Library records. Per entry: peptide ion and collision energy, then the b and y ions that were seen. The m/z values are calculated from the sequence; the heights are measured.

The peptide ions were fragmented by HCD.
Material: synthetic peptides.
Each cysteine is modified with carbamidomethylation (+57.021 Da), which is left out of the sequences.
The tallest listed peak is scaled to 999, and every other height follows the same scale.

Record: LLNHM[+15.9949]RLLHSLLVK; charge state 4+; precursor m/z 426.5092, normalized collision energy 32
147.11 999 y1
227.18 229 b2
246.18 358 y2
341.22 62 b3
348.72 40 y6^2
359.27 235 y3
382.22 40 b9^3
391.21 169 b6^2
411.23 96 b10^3
447.75 95 b7^2
454.94 97 y11^3
492.95 123 y12^3
530.65 145 y13^3
559.38 92 y5
572.82 131 b9^2
613.38 89 y10^2
616.34 440 b10^2
672.88 156 b11^2
681.91 71 y11^2
696.44 99 y6
738.93 53 y12^2
781.41 77 b6
894.50 61 b7
1007.58 50 b8

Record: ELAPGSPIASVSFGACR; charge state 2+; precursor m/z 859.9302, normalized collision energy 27
175.12 9 y1
243.13 77 b2
314.17 34 b3
335.15 12 y2
406.19 9 y3
411.22 4 b4
463.21 35 y4
468.25 4 b5
477.73 1 y9^2
534.27 4 y10^2
555.28 49 b6
582.80 89 y11^2
610.28 26 y5
626.31 28 y12^2
652.33 2 b7
654.82 4 y13^2
697.31 104 y6
703.35 999 y14^2
738.87 216 y15^2
765.41 7 b8
795.41 2 y16^2
796.38 40 y7
836.45 6 b9
883.41 97 y8
923.48 3 b10
954.45 109 y9
1022.55 3 b11
1067.53 21 y10
1164.58 286 y11
1251.61 23 y12
1308.64 34 y13
1405.69 120 y14
1476.73 11 y15

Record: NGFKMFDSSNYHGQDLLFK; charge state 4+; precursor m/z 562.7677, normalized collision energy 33
147.11 981 y1
172.07 71 b2
294.18 999 y2
319.14 96 b3
407.27 359 y3
479.26 805 y8^2
520.35 375 y4
560.79 309 y9^2
578.28 217 b5
617.81 393 y10^2
635.38 89 y5
643.98 168 y16^3
661.33 785 y11^2
704.85 994 y12^2
712.01 56 y18^3
762.36 691 y13^2
820.46 790 y7
835.89 418 y14^2
864.86 74 b15^2
901.41 357 y15^2
957.52 490 y8
965.46 76 y16^2

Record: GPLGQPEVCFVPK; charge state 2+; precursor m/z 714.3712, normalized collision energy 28
147.11 30 y1
155.08 183 b2
244.17 369 y2
268.17 133 b3
325.19 78 b4
343.23 30 y3
453.25 227 b5
488.25 56 y8^2
490.30 18 y4
550.30 6 b6
637.33 6 y11^2
650.33 55 y5
679.34 8 b7
685.86 41 y12^2
749.40 29 y6
778.41 30 b8
878.44 26 y7
938.44 10 b9
975.50 999 y8
1085.51 39 b10
1103.56 49 y9
1160.58 220 y10
1184.58 120 b11
1273.66 57 y11

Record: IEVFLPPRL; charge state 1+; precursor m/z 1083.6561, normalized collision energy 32
243.13 136 b2
342.20 239 b3
482.31 432 y4
489.27 217 b4
595.39 118 y5
841.53 504 y7
952.56 150 b8
970.57 999 y8

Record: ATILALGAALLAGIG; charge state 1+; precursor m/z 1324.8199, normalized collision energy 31
286.18 105 b3
470.30 364 b5
583.38 210 b6
640.40 234 b7
711.44 626 b8
782.48 999 b9
895.56 440 b10

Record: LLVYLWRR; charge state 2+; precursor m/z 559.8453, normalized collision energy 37
175.12 829 y1
227.18 999 b2
315.70 49 y4^2
326.24 176 b3
397.23 172 y5^2
446.76 360 y6^2
489.31 59 b4
503.30 358 y7^2
517.30 118 y3
630.38 135 y4
793.45 228 y5
892.52 213 y6
944.57 73 b7
1005.60 47 y7

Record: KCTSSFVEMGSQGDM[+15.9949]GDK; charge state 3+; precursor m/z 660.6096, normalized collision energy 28
147.11 185 y1
319.16 76 y3
405.69 73 b7^2
466.20 200 y4
521.20 97 y10^2
564.24 89 b5
564.25 89 b10^2
638.24 751 y6
711.31 933 b6
766.30 213 y7
810.38 679 b7
846.35 215 y16^2
853.34 334 y8
910.36 992 y9
939.42 999 b8
1041.40 453 y10
1070.46 87 b9
1170.44 182 y11

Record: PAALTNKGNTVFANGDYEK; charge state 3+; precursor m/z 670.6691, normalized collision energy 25
147.11 139 y1
169.10 851 b2
220.11 10 y3^2
240.13 671 b3
276.16 71 y2
348.71 7 b7^2
353.22 324 b4
377.22 23 b8^2
398.68 18 y7^2
434.24 84 b9^2
439.22 192 y3
454.27 99 b5
472.21 191 y8^2
484.76 301 b10^2
521.75 26 y9^2
534.30 319 b11^2
554.25 25 y4
568.31 67 b6
607.83 100 b12^2
611.27 166 y5
643.35 54 b13^2
696.40 43 b7
700.37 31 b14^2
721.85 32 y13^2
725.31 330 y6
753.43 16 b8
778.87 74 y14^2
786.39 57 b16^2
796.35 490 y7
829.39 218 y15^2
867.47 35 b9
885.94 147 y16^2
921.46 373 y17^2
943.42 999 y8
956.97 198 y18^2
968.52 73 b10
1042.48 107 y9
1067.58 95 b11
1143.53 33 y10
1214.65 12 b12
1257.57 23 y11
1314.60 60 y12

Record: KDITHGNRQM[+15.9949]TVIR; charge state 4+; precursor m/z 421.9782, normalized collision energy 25
175.12 55 y1
244.13 15 b2
288.20 36 y2
298.16 115 b5^2
308.17 7 b8^3
326.67 19 b6^2
357.21 12 b3
364.20 5 y9^3
387.27 26 y3
399.86 21 b10^3
409.88 155 y10^3
433.55 21 b11^3
443.57 105 y11^3
458.26 32 b4
460.26 18 y7^2
461.75 10 b8^2
466.57 12 b12^3
481.26 117 y12^3
488.32 24 y4
504.26 14 b13^3
517.28 67 y8^2
519.60 999 y13^3
545.79 403 y9^2
614.32 38 y10^2
664.85 32 y11^2

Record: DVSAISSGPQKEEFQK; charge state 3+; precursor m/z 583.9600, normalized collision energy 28
147.11 68 y1
215.10 176 b2
302.13 46 b3
422.24 40 y3
545.78 44 y9^2
589.30 60 y10^2
632.81 203 y11^2
689.35 230 y12^2
724.87 150 y13^2
768.39 999 y14^2

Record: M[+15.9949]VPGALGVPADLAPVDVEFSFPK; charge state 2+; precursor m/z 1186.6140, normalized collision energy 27
244.17 66 y2
247.11 59 b2
472.22 68 b5
585.31 91 b6
642.33 199 b7
741.40 490 b8
816.42 33 y15^2
853.45 50 y7
968.47 33 y8
1063.56 642 y21^2
1164.59 174 y10
1235.63 87 y11
1348.71 40 y12
1463.74 46 y13
1534.78 41 y14
1631.83 999 y15
1730.90 44 y16
1787.92 110 y17

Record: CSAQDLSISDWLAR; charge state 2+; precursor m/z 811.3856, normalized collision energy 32
175.12 132 y1
246.16 100 y2
248.07 314 b2
319.11 339 b3
359.24 87 y3
447.17 105 b4
545.32 384 y4
562.19 130 b5
660.35 98 y5
675.28 34 b6
747.38 498 y6
762.31 19 b7
860.46 387 y7
947.49 999 y8
1060.58 475 y9
1175.61 625 y10
1303.66 253 y11
1374.70 169 y12
1461.73 16 y13

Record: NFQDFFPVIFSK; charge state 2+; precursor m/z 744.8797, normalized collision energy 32
147.11 88 y1
234.14 180 y2
262.12 276 b2
345.71 28 y6^2
381.21 483 y3
390.18 182 b3
419.25 15 y7^2
494.30 323 y4
505.20 84 b4
593.37 39 y5
614.32 5 y10^2
652.27 30 b5
690.42 999 y6
799.34 22 b6
837.49 390 y7
984.56 242 y8
1099.58 399 y9
1227.64 185 y10